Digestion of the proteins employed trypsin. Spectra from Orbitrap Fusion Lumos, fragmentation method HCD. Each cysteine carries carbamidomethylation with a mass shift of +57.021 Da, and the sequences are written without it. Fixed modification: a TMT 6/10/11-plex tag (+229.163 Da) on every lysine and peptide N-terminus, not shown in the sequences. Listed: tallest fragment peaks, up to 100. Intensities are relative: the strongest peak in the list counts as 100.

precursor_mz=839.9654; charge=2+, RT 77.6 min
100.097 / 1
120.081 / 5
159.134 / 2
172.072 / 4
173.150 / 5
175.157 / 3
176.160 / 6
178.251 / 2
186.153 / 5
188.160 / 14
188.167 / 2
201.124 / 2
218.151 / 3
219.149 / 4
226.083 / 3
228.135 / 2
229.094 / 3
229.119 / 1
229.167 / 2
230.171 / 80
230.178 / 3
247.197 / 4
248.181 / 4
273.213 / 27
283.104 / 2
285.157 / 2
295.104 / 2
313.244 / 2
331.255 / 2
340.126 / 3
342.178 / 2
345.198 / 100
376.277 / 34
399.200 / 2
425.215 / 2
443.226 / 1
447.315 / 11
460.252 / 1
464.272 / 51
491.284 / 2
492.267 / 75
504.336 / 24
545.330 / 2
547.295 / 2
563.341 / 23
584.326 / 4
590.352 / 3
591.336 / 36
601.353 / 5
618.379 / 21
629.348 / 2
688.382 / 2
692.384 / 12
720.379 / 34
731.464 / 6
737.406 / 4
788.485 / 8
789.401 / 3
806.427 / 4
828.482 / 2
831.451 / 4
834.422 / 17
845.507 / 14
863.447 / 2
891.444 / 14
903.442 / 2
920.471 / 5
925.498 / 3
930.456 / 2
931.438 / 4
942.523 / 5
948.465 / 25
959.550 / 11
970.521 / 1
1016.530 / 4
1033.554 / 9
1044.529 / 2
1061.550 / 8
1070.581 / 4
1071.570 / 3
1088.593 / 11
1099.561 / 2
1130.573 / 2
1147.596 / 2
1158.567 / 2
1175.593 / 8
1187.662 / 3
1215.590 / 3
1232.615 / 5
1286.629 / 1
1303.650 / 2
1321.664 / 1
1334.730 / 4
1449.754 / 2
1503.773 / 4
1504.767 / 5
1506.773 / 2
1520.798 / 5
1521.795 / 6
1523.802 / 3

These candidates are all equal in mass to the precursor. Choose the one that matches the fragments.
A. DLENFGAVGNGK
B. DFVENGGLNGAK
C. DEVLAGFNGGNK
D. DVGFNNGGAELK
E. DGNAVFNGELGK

B
The b and y ion matches total 4 for A, 22 for B, 4 for C, 4 for D and 4 for E.

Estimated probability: 99%
Explained peaks:
* 376.277 = y1
* 447.315 = y2
* 504.336 = y3
* 618.379 = y4
* 731.464 = y5
* 788.485 = y6
* 845.507 = y7
* 959.550 = y8
* 1088.593 = y9
* 1187.662 = y10
* 1334.730 = y11
* 345.198 = b1
* 492.267 = b2
* 591.336 = b3
* 720.379 = b4
* 834.422 = b5
* 891.444 = b6
* 948.465 = b7
* 1061.550 = b8
* 1175.593 = b9
* 1232.615 = b10
* 1303.650 = b11
* 601.353 = y4-NH3
* 828.482 = y7-NH3
* 942.523 = y8-NH3
* 1070.581 = y9-H2O
* 1071.570 = y9-NH3
* 930.456 = b7-H2O
* 931.438 = b7-NH3
* 1044.529 = b8-NH3
* 1158.567 = b9-NH3
* 1215.590 = b10-NH3
* 1286.629 = b11-NH3
* 464.272 = a2
* 563.341 = a3
* 692.384 = a4
* 806.427 = a5
* 863.447 = a6
* 920.471 = a7
* 1033.554 = a8
* 1147.596 = a9
* 831.451 = prec-NH3^2
* 172.072 = internal-NG
* 201.124 = internal-VE-CO
* 228.135 = internal-LN
* 229.094 = internal-NGG
* 229.119 = internal-VE
* 285.157 = internal-GLN
* 342.178 = internal-NGGL
* 120.081 = imm F
* 230.171 = cleaved tag